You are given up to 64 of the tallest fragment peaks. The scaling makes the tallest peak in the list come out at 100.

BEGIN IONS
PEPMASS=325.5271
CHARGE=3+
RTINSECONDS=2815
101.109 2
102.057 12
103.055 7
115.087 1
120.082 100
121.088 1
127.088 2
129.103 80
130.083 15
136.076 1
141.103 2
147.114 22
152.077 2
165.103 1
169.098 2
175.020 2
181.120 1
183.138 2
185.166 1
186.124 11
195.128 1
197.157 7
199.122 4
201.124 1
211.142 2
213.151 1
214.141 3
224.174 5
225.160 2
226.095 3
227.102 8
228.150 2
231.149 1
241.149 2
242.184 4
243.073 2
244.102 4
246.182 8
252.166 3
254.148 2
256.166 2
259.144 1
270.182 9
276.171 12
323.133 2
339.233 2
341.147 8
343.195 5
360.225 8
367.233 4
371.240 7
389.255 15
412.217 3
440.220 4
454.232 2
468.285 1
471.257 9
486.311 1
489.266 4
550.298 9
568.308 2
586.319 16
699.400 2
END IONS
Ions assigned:
* 147.114 = y1 +K
* 246.182 = y2 +V
* 360.225 = y3 +N
* 489.266 = y4 +E
* 586.319 = y5 +P
* 699.400 = y6 +L
* 276.171 = b2 +FK
* 389.255 = b3 +L
* 195.128 = b3^2
* 486.311 = b4 +P
* 129.103 = y1-18
* 343.195 = y3-17
* 471.257 = y4-18
* 568.308 = y5-18
* 259.144 = b2-17
* 371.240 = b3-18
* 186.124 = b3-18^2
* 211.142 = internal LP
* 227.102 = internal PE
* 323.133 = internal PEN-18
* 341.147 = internal PEN
* 454.232 = internal LPEN
* 468.285 = internal KLPE
* 101.109 = immonium K
* 120.082 = immonium F
Hits: {"FKLPENVK": "99%"}
Elemental formula: C46H75N11O12
Calculated monoisotopic mass: 973.5597 Da
Mass error: -0.2 ppm
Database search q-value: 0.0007
Protein: Low molecular weight heat-shock protein (LOC102578188, M1DJ69)

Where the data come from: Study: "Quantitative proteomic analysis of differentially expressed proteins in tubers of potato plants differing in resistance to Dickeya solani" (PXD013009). Sample from Solanum tuberosum. The study compares tuber proteomes of potato cultivars and diploid Solanum hybrid clones that are highly resistant or susceptible to the soft-rot bacterium Dickeya solani. Tubers were wounded and inoculated with bacteria, mock-inoculated with water, or left intact, and sampled 8 hours later for label-free proteomics. The sample: material: tuber tissue. Protein digestion was performed with trypsin. Instrument = Q Exactive.